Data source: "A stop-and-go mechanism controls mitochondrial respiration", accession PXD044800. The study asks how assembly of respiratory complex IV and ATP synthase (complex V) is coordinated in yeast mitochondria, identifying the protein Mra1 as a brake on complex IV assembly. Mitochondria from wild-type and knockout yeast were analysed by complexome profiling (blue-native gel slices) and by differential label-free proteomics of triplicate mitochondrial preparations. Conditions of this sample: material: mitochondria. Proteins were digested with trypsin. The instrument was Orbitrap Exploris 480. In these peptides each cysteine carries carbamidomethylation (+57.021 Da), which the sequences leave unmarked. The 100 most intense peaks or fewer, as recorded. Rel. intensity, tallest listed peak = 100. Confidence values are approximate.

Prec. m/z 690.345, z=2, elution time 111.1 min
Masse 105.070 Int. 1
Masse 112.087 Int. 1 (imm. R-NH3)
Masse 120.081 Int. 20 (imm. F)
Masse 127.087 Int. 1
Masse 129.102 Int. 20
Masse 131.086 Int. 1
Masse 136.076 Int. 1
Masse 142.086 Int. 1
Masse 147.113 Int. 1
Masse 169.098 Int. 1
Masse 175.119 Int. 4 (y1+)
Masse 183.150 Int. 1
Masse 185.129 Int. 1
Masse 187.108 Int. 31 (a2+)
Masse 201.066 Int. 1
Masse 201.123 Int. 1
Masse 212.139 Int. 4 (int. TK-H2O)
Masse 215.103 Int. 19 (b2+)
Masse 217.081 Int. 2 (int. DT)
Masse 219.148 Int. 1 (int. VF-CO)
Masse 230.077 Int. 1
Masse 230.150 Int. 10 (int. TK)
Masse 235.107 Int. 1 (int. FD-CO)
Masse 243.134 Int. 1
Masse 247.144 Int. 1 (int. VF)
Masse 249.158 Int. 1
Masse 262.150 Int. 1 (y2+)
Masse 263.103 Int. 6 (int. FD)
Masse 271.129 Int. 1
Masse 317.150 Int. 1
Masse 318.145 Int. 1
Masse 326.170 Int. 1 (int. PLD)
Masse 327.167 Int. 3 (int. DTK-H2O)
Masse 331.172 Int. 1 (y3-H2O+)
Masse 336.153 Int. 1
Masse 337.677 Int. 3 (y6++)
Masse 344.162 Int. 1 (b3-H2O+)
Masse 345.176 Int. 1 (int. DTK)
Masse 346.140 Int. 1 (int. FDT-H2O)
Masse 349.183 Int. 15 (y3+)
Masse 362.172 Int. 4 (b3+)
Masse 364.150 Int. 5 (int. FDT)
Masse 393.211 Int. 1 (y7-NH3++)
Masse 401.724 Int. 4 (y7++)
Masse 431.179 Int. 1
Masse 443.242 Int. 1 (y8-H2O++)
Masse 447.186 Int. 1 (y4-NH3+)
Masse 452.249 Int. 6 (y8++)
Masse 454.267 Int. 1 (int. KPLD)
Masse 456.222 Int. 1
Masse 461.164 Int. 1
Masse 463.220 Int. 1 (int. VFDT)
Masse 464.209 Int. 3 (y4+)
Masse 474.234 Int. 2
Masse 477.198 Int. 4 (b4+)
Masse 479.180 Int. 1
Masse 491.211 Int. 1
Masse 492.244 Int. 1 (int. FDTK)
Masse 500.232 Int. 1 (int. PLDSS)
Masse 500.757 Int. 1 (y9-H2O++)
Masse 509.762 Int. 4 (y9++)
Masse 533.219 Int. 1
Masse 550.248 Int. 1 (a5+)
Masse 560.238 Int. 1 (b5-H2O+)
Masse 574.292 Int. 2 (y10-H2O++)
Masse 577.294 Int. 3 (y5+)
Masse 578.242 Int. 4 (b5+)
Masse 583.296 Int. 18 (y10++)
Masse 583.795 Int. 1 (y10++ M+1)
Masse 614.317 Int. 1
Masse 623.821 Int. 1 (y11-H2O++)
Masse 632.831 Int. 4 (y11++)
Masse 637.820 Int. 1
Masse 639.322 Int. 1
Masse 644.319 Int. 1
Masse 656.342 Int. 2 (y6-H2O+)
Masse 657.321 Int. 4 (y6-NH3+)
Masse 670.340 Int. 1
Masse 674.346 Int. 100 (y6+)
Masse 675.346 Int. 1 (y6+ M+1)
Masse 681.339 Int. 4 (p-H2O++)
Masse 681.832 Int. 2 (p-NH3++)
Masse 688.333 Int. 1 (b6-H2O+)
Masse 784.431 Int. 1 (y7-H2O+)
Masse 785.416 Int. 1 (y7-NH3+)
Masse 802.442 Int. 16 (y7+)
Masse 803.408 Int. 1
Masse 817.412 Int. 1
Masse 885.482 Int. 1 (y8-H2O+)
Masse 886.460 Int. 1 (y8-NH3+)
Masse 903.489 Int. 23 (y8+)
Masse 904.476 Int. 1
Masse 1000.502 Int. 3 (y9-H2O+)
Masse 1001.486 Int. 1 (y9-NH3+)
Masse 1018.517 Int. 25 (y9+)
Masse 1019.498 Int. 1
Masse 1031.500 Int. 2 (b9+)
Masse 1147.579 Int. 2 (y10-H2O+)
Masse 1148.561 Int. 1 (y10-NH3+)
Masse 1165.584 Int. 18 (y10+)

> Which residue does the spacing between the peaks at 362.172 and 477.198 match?
Between the peaks lies a gap of 115.026, matching aspartate (D), for which the residue mass is 115.027.

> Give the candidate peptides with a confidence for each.
DVFDTKPLDSSR
Probability correct: 99%

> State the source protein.
Cytochrome c oxidase subunit 4, mitochondrial (COX4, P04037), residues 79 to 90.

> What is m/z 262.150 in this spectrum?
Assignment for m/z 262.150: y2+, i.e. the last 2 residues (SR), charge 1+.